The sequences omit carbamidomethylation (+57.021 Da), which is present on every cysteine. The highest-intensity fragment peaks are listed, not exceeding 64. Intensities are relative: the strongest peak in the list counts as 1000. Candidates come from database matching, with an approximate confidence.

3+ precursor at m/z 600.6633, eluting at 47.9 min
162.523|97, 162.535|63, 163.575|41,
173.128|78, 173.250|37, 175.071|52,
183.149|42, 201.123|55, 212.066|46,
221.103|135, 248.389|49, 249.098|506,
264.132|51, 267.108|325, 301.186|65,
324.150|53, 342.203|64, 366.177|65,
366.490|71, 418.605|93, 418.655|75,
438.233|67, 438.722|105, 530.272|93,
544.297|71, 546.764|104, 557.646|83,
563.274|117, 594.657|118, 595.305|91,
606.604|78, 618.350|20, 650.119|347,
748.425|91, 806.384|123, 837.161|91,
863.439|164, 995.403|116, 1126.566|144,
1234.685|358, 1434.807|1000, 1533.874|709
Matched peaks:
173.128 → internal-VT-CO
201.123 → internal-VT
249.098 → b2-H2O
267.108 → b2
342.203 → internal-VLE
366.177 → b3
557.646 → y14 3+
594.657 → p-H2O 3+
1234.685 → y10
1434.807 → y12
1533.874 → y13
Best candidate: EHVTVPLRDVLEQHK (about even, 60%)

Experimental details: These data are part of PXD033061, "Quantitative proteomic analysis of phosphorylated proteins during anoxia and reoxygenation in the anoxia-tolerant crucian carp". The sample is from Carassius carassius. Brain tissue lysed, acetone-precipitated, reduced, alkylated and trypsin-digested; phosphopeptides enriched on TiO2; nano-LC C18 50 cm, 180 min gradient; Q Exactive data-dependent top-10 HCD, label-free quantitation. The sample: material: brain; extract: phosphopeptides (TiO2 enrichment). enzyme=trypsin. The instrument used was Q Exactive.